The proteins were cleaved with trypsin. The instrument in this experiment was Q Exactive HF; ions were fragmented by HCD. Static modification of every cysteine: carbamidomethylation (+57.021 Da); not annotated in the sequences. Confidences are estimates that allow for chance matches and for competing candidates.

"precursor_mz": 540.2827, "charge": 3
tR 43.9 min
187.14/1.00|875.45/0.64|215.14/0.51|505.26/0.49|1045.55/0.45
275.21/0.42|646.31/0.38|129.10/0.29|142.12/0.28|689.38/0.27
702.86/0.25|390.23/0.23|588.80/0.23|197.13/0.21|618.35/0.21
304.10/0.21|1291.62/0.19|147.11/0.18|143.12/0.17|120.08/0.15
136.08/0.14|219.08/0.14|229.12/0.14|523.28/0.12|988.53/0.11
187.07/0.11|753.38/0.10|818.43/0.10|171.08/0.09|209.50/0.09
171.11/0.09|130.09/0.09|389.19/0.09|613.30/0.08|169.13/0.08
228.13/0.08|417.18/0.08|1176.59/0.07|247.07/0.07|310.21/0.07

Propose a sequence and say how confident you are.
{"ITLN(+0.98)MGLGEAIN(+0.98)DKK": 0.99}

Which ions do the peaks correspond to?
147.11 -> y1, 275.21 -> y2, 390.23 -> y3, 505.26 -> y4, 618.35 -> y5, 689.38 -> y6, 818.43 -> y7, 875.45 -> y8, 988.53 -> y9, 1045.55 -> y10, 523.28 -> y10²⁺, 1176.59 -> y11, 588.80 -> y11²⁺, 1291.62 -> y12, 646.31 -> y12²⁺, 702.86 -> y13²⁺, 753.38 -> y14²⁺, 215.14 -> b2, 129.10 -> y1-H2O, 130.09 -> y1-NH3, 197.13 -> b2-H2O, 310.21 -> b3-H2O, 613.30 -> b6-H2O, 187.14 -> a2, 143.12 -> int(GL-CO), 171.11 -> int(GL), 187.07 -> int(GE), 219.08 -> int(N(+0.98)M-CO), 228.13 -> int(GLG), 229.12 -> int(LN(+0.98)), 247.07 -> int(N(+0.98)M), 304.10 -> int(N(+0.98)MG), 417.18 -> int(LN(+0.98)MG)

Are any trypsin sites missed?
The count is 1, after K14.

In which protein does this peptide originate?
Large ribosomal subunit protein uL5 (rplE, Q0K631), residues 35 to 49.

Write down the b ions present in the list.
b2.

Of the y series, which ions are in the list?
y1, y2, y3, y4, y5, y6, y7, y8, y9, y10, y11, y12, y13 and y14.